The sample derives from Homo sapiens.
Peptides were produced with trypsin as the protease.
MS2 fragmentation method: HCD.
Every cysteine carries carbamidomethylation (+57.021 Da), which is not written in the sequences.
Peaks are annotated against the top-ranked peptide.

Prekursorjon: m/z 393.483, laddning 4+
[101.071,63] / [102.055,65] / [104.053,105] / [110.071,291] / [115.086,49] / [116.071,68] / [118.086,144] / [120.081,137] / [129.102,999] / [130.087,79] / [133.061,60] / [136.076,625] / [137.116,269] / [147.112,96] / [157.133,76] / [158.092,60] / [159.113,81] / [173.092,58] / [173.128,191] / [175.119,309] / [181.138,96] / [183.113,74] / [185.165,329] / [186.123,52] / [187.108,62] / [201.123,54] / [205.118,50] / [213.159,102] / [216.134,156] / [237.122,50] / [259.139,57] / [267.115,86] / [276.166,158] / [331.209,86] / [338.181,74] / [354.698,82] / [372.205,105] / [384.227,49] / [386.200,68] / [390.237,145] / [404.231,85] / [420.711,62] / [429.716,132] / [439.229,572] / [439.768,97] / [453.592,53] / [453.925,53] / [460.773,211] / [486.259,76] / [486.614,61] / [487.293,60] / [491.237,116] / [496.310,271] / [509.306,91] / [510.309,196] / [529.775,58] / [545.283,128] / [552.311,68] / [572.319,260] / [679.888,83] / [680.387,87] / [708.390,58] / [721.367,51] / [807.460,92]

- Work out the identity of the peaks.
  y1 +R (175.12) | y2 +T (276.17) | y3 +Y (439.23) | y4 +I (552.31) | y9(2+) (572.32) | y11(2+) +SK (679.89) | y11(3+) (453.59) | y12(3+) +V (486.61) | b2 +LV (213.16) | b8(2+) (460.77) | b9(2+) +V (510.31) | y1-17 (158.09) | y2-17 (259.14) | a2 (185.17) | immonium Q (101.07) | immonium H (110.07) | immonium Y (136.08) | y11(3+) M+1 (453.93) | y11(2+) M+1 (680.39)

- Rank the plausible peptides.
  LVSKHRAQVIYTR
Confidence: secure, 99%

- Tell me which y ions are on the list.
  y1, y2, y3, y4, y9, y11 and y12.